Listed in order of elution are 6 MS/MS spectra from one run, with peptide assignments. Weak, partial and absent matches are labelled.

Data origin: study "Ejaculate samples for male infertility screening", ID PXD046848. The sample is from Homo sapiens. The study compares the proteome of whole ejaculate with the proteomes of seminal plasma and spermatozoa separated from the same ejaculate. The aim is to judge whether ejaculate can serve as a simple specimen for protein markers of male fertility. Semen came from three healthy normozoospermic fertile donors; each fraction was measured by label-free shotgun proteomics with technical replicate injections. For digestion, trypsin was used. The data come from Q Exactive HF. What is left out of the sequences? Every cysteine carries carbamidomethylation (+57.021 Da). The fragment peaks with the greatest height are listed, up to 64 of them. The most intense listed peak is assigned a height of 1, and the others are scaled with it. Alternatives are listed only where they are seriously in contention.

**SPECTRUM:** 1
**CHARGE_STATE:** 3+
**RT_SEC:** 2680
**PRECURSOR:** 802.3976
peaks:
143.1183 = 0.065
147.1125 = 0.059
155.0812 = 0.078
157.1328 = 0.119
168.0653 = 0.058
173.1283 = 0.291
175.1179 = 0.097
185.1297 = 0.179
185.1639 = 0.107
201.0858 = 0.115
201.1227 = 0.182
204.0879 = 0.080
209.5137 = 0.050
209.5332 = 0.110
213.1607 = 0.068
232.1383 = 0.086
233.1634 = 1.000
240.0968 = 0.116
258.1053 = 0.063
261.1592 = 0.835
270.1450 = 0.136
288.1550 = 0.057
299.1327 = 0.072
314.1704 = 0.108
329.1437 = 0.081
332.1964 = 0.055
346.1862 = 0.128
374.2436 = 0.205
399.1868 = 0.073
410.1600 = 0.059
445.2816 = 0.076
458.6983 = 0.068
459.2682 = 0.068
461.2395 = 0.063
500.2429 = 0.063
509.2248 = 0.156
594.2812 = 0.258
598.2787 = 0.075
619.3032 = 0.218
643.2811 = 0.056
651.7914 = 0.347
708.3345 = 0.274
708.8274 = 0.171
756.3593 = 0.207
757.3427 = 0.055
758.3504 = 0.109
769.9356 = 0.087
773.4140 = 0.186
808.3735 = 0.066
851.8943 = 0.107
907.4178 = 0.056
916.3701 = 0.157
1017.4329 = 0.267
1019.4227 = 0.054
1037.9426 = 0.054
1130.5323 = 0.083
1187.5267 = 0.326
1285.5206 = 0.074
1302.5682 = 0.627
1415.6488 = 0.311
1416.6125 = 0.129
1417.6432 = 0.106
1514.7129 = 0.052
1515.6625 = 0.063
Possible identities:
1) FILAEQSTVIN[+0.9840]GITCHCINGR picked at isotope +1 - very likely
Peak assignments:
* 175.1179 = y1 +R
* 232.1383 = y2 +G
* 346.1862 = y3 +N
* 459.2682 = y4 +I
* 619.3032 = y5 +C
* 756.3593 = y6 +H
* 916.3701 = y7 +C
* 458.6983 = y7++
* 1017.4329 = y8 +T
* 509.2248 = y8++
* 1130.5323 = y9 +I
* 1187.5267 = y10 +G
* 594.2812 = y10++
* 1302.5682 = y11 +N[+0.9840]
* 651.7914 = y11++
* 1415.6488 = y12 +I
* 708.3345 = y12++
* 1514.7129 = y13 +V
* 808.3735 = y14++ +T
* 851.8943 = y15++ +S
* 261.1592 = b2 +FI
* 374.2436 = b3 +L
* 445.2816 = b4 +A
* 1285.5206 = y11-NH3
* 643.2811 = y11-NH3++
* 907.4178 = y16-NH3++
* 233.1634 = a2
* 157.1328 = internal-LA-CO
* 173.1283 = internal-TV-CO
* 185.1297 = internal-LA
* 185.1639 = internal-VI-CO
* 201.0858 = internal-AE
* 201.1227 = internal-TV
* 213.1607 = internal-VI
* 270.1450 = internal-STV-H2O
* 288.1550 = internal-STV
* 314.1704 = internal-LAE
* 329.1437 = internal-AEQ

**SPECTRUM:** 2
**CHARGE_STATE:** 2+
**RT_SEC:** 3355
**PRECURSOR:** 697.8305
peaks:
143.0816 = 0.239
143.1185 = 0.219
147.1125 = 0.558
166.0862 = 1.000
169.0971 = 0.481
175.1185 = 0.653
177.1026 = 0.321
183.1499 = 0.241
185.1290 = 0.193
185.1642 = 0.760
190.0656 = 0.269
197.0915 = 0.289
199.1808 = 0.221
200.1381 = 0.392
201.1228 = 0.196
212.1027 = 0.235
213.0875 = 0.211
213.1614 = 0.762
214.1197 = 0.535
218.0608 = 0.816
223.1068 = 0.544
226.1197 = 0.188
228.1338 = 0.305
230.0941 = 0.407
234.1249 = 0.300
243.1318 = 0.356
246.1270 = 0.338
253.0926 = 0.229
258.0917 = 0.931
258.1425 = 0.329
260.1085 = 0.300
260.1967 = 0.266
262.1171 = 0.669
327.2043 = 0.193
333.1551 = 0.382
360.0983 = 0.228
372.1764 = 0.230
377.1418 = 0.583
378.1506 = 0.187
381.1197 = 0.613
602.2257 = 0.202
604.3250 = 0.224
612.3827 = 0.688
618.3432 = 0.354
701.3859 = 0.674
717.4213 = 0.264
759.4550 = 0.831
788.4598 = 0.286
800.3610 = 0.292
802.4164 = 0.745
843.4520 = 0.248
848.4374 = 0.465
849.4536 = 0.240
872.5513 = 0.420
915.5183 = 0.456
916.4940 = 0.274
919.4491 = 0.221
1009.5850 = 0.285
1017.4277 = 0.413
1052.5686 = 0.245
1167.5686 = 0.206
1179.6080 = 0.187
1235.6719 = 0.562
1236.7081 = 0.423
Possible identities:
1) VLVEDDEIMQGF - likely
Peak assignments:
* 166.0862 = y1 +F
* 223.1068 = y2 +G
* 213.1614 = b2 +VL
* 800.3610 = b7
* 333.1551 = y3-H2O
* 185.1642 = a2

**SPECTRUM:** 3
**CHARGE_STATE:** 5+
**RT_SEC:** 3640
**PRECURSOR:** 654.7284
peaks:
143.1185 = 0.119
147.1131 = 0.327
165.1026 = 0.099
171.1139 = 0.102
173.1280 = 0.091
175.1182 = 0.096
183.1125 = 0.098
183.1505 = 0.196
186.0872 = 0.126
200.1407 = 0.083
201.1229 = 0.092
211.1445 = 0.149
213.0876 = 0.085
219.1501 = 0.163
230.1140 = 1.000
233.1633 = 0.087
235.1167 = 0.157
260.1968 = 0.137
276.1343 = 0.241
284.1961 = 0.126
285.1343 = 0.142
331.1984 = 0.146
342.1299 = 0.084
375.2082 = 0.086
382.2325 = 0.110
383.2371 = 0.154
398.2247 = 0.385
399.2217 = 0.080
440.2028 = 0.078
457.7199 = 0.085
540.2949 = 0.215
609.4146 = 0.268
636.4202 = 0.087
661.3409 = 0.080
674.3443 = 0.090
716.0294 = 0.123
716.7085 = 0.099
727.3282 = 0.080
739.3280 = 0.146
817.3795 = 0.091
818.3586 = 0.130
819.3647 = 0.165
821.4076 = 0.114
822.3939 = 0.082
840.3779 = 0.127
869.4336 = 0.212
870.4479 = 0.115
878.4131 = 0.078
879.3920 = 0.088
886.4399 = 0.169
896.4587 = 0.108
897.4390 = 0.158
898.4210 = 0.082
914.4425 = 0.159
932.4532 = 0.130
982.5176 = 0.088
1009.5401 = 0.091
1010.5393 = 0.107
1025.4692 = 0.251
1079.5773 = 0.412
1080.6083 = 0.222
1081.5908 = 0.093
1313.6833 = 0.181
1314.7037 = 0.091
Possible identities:
1) LFHPEDTGQVFQVSHSFPHPLYDMSLLK - very likely
Peak assignments:
* 147.1131 = y1 +K
* 260.1968 = y2 +L
* 869.4336 = y7
* 982.5176 = y8 +L
* 1079.5773 = y9 +P
* 540.2949 = y9++
* 1313.6833 = y11 +PH
* 886.4399 = y15++
* 716.0294 = y18+++ +FQV
* 398.2247 = b3 +LFH
* 739.3280 = b6 +PED
* 840.3779 = b7 +T
* 1025.4692 = b9 +GQ
* 822.3939 = b7-H2O
* 879.3920 = b8-H2O
* 440.2028 = b8-H2O++
* 233.1633 = a2
* 342.1299 = internal-PED

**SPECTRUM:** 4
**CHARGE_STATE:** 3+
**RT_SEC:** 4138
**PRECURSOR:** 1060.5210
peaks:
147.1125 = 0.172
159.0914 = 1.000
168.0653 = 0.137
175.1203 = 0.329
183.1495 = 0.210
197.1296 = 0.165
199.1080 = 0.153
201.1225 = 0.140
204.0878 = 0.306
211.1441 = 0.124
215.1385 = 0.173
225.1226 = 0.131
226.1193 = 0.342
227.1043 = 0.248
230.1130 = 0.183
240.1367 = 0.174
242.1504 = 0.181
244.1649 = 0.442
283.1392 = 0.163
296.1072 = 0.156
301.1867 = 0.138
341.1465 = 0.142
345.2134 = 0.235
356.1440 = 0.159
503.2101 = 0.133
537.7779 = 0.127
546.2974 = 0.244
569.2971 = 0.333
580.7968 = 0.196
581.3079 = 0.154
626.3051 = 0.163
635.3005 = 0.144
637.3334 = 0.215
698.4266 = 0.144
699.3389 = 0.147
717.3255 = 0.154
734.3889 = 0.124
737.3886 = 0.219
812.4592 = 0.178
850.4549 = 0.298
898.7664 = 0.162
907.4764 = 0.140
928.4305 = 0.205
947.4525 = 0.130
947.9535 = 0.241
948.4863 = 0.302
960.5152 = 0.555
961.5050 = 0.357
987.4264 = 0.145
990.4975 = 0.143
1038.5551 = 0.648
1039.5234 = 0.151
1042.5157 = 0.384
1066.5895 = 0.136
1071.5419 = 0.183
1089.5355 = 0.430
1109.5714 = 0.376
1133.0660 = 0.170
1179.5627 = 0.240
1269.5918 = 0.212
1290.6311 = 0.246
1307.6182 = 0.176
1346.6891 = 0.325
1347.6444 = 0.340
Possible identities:
1) LPTQEPALGTTCYASGWGSIEPEEFLTPK - very likely
Peak assignments:
* 147.1125 = y1 +K
* 244.1649 = y2 +P
* 345.2134 = y3 +T
* 960.5152 = y8
* 1089.5355 = y9 +E
* 1346.6891 = y12 +GSI
* 211.1441 = b2 +LP
* 569.2971 = b5 +TQE
* 737.3886 = b7 +PA
* 850.4549 = b8 +L
* 907.4764 = b9 +G
* 1109.5714 = b11 +TT
* 1269.5918 = b12 +C
* 1071.5419 = y9-H2O
* 947.4525 = y17-NH3++
* 183.1495 = a2
* 242.1504 = internal-ALG
* 356.1440 = internal-EPE
* 503.2101 = internal-PEEF
* 159.0914 = Imm-W
* 947.9535 = y17-NH3++ isotope

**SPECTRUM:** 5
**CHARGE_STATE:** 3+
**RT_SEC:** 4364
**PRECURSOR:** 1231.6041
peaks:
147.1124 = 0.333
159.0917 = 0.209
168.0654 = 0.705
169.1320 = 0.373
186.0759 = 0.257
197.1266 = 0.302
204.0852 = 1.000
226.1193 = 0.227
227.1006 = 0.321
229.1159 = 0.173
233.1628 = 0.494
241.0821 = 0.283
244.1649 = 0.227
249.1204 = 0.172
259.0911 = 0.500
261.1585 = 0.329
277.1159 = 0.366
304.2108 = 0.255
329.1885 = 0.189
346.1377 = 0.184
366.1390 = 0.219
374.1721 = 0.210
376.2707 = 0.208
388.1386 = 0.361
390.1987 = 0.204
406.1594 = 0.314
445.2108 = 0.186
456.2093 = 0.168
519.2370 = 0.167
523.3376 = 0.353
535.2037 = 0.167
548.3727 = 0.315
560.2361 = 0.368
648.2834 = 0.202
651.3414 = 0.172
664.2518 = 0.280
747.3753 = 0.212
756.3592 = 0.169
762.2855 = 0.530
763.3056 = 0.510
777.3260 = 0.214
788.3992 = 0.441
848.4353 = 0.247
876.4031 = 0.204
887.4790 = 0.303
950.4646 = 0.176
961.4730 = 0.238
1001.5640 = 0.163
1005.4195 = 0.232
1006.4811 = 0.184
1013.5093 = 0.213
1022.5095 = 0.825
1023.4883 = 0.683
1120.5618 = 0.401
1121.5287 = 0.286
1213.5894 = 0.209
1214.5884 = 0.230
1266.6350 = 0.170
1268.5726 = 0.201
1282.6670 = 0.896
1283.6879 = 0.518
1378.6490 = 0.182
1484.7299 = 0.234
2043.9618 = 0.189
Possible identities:
1) IFEEEEVEFISVPVPEFADSDPANIVHDFNKK picked at isotope +2 - very likely
Peak assignments:
* 147.1124 = y1 +K
* 651.3414 = y5
* 788.3992 = y6 +H
* 887.4790 = y7 +V
* 1282.6670 = y11
* 1484.7299 = y13 +SD
* 2043.9618 = y18
* 1022.5095 = y18++
* 1120.5618 = y20++ +PV
* 1213.5894 = y22++ +SV
* 261.1585 = b2 +IF
* 390.1987 = b3 +E
* 519.2370 = b4 +E
* 648.2834 = b5 +E
* 777.3260 = b6 +E
* 876.4031 = b7 +V
* 1005.4195 = b8 +E
* 233.1628 = a2
* 406.1594 = internal-FEE
* 535.2037 = internal-FEEE

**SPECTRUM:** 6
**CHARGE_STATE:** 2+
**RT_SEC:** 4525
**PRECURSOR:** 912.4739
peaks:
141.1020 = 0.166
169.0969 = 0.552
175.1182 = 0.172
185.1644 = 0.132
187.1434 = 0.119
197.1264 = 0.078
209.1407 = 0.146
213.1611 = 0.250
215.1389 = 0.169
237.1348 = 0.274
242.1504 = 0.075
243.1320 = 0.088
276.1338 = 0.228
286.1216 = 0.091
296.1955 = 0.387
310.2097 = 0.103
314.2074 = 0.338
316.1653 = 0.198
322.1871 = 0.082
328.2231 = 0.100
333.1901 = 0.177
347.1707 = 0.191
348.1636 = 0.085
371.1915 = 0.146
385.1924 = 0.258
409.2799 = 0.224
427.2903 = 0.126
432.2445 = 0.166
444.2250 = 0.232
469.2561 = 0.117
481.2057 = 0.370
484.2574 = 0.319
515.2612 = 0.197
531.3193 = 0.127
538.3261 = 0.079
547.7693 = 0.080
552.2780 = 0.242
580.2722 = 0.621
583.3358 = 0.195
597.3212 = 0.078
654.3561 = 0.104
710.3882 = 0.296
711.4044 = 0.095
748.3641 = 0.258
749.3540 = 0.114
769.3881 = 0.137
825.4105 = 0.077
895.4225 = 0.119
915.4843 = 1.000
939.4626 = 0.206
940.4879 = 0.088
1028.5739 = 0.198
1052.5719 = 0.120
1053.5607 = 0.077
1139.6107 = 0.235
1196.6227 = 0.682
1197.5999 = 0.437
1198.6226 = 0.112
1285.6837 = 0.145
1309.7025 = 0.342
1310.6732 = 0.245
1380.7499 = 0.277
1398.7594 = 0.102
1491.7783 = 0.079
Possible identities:
1) PAFQALGSLNDLQFFR - near certain
Peak assignments:
* 175.1182 = y1 +R
* 322.1871 = y2 +F
* 469.2561 = y3 +F
* 597.3212 = y4 +Q
* 710.3882 = y5 +L
* 825.4105 = y6 +D
* 939.4626 = y7 +N
* 1052.5719 = y8 +L
* 1196.6227 = y10 +GS
* 1309.7025 = y11 +L
* 1380.7499 = y12 +A
* 169.0969 = b2 +PA
* 316.1653 = b3 +F
* 444.2250 = b4 +Q
* 515.2612 = b5 +A
* 1491.7783 = y13-NH3
* 141.1020 = a2
* 242.1504 = internal-ALG
* 347.1707 = internal-AFQ